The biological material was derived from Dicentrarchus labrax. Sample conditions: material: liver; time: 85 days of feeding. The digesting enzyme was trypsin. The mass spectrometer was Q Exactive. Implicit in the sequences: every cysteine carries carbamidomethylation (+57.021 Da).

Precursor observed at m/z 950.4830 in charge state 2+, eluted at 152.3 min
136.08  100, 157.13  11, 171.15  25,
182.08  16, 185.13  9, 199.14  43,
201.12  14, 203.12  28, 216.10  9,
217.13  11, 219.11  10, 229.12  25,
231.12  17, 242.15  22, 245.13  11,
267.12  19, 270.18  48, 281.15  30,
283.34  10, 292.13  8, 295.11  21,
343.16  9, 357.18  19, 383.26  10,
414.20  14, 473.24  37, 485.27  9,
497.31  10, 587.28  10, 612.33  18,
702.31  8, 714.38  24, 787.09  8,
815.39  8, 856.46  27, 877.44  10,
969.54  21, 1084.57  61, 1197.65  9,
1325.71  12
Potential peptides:
- VVAINDPFIDLQYMVY (99%)
Molecular formula: C90H134N18O25S; Monoisotopic mass: 1898.9488 Da; Matched intensity: 90%; Species: Dicentrarchus labrax; Precursor neutral mass: 1898.951 Da; Specificity: one end was not made by the enzyme
Ion assignments: 136.08: Y immonium, 1084.57: b10, 270.18: b3, 199.14: b2, 473.24: internal DPFI, 281.15: y2, 203.12: internal MV-CO, 856.46: b8, 229.12: internal ID, 171.15: a2, 714.38: internal PFIDLQ, 242.15: internal LQ, 969.54: b9, 295.11: internal YM, 267.12: internal YM-CO, 357.18: internal DLQ, 612.33: b6, 231.12: internal MV, 182.08: y1, 201.12: internal ID-CO, 414.20: internal AIND, 1325.71: b12, 157.13: internal AI-CO, 245.13: internal PF, 217.13: internal PF-CO, 497.31: b5, 383.26: b4, 185.13: internal AI, 343.16: internal IND, 1197.65: b11, 292.13: internal QY